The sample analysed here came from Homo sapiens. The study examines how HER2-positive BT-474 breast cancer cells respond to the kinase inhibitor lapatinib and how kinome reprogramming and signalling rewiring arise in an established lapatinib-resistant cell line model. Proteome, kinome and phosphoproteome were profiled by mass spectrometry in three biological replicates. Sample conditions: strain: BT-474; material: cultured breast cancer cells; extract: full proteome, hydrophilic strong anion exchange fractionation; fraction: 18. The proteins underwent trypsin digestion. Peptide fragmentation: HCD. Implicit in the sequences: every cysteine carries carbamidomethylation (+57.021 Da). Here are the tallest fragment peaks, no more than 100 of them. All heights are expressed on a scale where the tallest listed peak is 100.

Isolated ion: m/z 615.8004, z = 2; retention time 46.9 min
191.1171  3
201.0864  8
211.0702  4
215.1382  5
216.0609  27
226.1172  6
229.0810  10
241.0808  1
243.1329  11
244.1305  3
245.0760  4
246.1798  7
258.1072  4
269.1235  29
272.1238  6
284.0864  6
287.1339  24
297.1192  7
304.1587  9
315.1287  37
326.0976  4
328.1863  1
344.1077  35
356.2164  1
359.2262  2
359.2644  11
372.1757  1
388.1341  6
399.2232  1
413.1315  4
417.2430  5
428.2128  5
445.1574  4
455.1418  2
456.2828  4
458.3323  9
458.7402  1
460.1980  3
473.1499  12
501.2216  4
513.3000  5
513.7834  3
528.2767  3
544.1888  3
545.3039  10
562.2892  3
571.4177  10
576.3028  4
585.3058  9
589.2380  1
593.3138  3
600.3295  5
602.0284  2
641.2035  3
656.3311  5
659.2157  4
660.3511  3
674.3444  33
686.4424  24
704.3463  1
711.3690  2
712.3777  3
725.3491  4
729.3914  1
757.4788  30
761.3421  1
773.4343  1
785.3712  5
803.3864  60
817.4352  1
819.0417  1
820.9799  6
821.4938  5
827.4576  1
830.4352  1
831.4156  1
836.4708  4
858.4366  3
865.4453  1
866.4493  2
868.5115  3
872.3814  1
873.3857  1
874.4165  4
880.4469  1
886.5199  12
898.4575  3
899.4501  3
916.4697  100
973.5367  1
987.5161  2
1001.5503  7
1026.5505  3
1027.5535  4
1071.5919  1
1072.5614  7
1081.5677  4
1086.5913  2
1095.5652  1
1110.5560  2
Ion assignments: 304.1587 -> y(2), 417.2430 -> y(3), 545.3039 -> y(4), 674.3444 -> y(5), 803.3864 -> y(6), 916.4697 -> y(7), 458.7402 -> y(7)²⁺, 1072.5614 -> y(9), 216.0609 -> b(2), 315.1287 -> b(3), 428.2128 -> b(4), 528.2767 -> y(4)-NH3, 656.3311 -> y(5)-H2O, 785.3712 -> y(6)-H2O, 898.4575 -> y(7)-H2O, 899.4501 -> y(7)-NH3, 297.1192 -> b(3)-H2O, 287.1339 -> a(3), 215.1382 -> internal LE-CO, 243.1329 -> internal LE, 258.1072 -> internal EQ, 372.1757 -> internal LEE, 399.2232 -> internal GVLE
Best candidate: (+43.01)-DGVLEEQIER 99%
Molecular formula: C50H83N15O21 | Explained intensity: 48% | Cleavages seen: 8 of 9 | Protein match: Nuclear cap-binding protein subunit 1 (NCBP1, Q09161) | Location: 685-694 | Species: Homo sapiens | Stretches of unproven order: E9-R10